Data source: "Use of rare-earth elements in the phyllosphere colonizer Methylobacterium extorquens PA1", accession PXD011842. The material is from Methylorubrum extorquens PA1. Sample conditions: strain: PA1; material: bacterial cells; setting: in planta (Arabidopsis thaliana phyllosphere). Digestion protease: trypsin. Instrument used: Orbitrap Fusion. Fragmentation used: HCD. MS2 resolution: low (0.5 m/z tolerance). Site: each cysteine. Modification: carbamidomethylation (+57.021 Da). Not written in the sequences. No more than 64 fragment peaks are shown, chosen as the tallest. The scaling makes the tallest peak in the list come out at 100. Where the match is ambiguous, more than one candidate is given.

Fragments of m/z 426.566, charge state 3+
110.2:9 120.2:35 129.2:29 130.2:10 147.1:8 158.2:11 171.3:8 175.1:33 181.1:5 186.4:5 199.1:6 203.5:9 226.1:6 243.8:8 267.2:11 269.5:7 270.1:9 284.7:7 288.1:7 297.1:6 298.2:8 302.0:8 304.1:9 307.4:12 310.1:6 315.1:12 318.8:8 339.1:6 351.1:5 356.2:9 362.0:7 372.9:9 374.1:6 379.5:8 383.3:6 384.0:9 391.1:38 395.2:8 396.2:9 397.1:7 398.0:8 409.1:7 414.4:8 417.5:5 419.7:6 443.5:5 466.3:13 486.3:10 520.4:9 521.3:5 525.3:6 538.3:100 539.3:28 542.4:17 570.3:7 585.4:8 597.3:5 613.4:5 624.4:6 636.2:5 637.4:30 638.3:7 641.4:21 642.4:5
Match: VKQGEVVFSER (confidence 0.99)
Modified residues: none
Bonds covered: 7 of 10
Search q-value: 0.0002
Observed mass: 1276.676 Da
Residues whose order the peaks leave open: V1-Q3, G4-E5
Fragment assignments: 120.2: F immonium, 175.1: y1+, 304.1: y2+, 356.2: b3+, 391.1: y3+, 395.2: b4-H2O+, 396.2: b4-NH3+, 538.3: y4+, 539.3: y4+ isotope, 542.4: b5+, 637.4: y5+, 638.3: y5+ isotope, 641.4: b6+, 642.4: b6+ isotope